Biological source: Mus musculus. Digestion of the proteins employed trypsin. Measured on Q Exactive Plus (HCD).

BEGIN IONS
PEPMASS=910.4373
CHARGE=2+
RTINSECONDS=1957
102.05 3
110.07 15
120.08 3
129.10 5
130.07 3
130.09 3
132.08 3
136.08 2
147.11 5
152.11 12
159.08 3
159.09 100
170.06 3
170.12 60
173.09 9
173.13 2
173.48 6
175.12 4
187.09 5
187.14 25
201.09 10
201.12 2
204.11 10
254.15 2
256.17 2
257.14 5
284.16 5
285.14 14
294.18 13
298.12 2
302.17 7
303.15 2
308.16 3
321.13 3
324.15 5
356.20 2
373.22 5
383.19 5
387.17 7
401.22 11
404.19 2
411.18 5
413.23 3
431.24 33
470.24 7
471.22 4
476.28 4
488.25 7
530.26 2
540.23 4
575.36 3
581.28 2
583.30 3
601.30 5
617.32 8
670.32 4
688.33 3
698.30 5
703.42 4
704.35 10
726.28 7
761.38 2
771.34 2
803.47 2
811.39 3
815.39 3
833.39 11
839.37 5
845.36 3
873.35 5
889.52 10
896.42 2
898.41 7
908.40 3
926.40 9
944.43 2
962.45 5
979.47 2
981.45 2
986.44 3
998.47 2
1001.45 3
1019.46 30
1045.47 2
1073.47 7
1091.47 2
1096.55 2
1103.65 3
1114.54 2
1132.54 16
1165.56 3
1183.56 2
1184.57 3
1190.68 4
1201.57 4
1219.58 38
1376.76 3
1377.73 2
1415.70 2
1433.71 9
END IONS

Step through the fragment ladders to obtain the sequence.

Given a precursor m/z of 910.4373 and a charge of 2+, the neutral mass equals 1818.860 Da.

We read the y series from the C-terminus, starting from water plus a proton (19.018):
y1 147.11: +128.09 = K
y2 294.18: +147.07 = F
y3 431.24: +137.06 = H
y4 617.32: +186.08 = W
y5 704.35: +87.03 = S
y6 833.39: +129.04 = E
y7 962.45: +129.06 = E
y8 1019.46: +57.01 = G
y9 1132.54: +113.08 = L/I
y10 1219.58: +87.04 = S
y ion 1433.71: +214.13 = a gap that fits L/I + T (order open)
From the end of the y ladder to the whole peptide (MH+): 386.16 = an open gap

b-ion series, N-terminus onward, starting at 1.007 (a proton):
b2 201.09: +200.08 = a gap that fits A + E (order open)
b3 387.17: +186.08 = W
b ion 601.30: +214.13 = a gap that fits L/I + T (order open)
b ion 688.33: +87.03 = S

What the steps support is [gap 200.08]W[gap 214.13]SLGEESWHFK; they leave the rest open. I and L are not distinguished.

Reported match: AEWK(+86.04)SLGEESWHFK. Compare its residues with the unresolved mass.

The gap of 200.08 is AE, calculated 200.080.
The gap of 214.13 is K(+86.04), calculated 214.132.
Peptide mass: 1818.858 Da (calculated).

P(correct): 90%
Peak labels: [(147.11, "y1 +K"), (294.18, "y2 +F"), (431.24, "y3 +H"), (617.32, "y4 +W"), (704.35, "y5 +S"), (833.39, "y6 +E"), (962.45, "y7 +E"), (1019.46, "y8 +G"), (1132.54, "y9 +L"), (1219.58, "y10 +S"), (1433.71, "y11 +K(+86.04)"), (201.09, "b2 +AE"), (387.17, "b3 +W"), (601.30, "b4 +K(+86.04)"), (688.33, "b5 +S"), (129.10, "y1-H2O"), (130.09, "y1-NH3"), (413.23, "y3-H2O"), (815.39, "y6-H2O"), (944.43, "y7-H2O"), (1001.45, "y8-H2O"), (1114.54, "y9-H2O"), (1201.57, "y10-H2O"), (1415.70, "y11-H2O"), (670.32, "b5-H2O"), (173.09, "a2"), (173.13, "internal SL-CO"), (201.12, "internal SL"), (257.14, "internal HF-CO"), (284.16, "internal K(+86.04)S-H2O"), (285.14, "internal HF"), (302.17, "internal K(+86.04)S"), (324.15, "internal WH"), (373.22, "internal WK(+86.04)-CO"), (401.22, "internal WK(+86.04)"), (411.18, "internal SWH"), (470.24, "internal WK(+86.04)S-H2O"), (488.25, "internal WK(+86.04)S"), (530.26, "internal EWK(+86.04)"), (102.05, "imm. E"), (110.07, "imm. H"), (120.08, "imm. F"), (159.09, "imm. W")]